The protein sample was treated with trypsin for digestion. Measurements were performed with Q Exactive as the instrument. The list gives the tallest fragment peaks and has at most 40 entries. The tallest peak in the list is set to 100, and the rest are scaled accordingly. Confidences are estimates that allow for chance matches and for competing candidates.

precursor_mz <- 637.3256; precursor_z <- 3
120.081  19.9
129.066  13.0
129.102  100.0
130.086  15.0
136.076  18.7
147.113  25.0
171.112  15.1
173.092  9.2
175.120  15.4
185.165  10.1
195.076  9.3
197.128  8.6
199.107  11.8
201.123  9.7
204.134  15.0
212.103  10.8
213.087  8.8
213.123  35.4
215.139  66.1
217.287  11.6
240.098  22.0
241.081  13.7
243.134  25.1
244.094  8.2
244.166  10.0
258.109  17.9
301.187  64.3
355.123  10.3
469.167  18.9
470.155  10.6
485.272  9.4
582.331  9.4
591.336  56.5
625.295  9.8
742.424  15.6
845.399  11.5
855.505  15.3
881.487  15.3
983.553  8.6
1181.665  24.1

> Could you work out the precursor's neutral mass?
Multiplying (m/z − 1.00728) by 3 gives a neutral mass of 1908.955 Da.

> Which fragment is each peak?
- 147.113: y1 +K
- 204.134: y2 +G
- 301.187: y3 +P
- 485.272: y5 +PS
- 742.424: y7 +RT
- 855.505: y8 +L
- 1181.665: y11 +PTQ
- 591.336: y11^2+
- 243.134: b2 +LE
- 129.102: y1-H2O
- 130.086: y1-NH3
- 582.331: y11-H2O^2+
- 845.399: b15-NH3^2+
- 215.139: a2
- 171.112: int(PT-CO)
- 199.107: int(PT)
- 213.087: int(DP)
- 240.098: int(EQ-H2O)
- 244.094: int(EN)
- 258.109: int(EQ)

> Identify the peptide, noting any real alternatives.
1. LEQENDPTQLRTPSPGK	99%

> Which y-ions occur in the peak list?
y1, y2, y3, y5, y7, y8 and y11.

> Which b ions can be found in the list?
b2.

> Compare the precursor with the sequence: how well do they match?
We calculate m/z 637.3253, so the error is +0.4 ppm.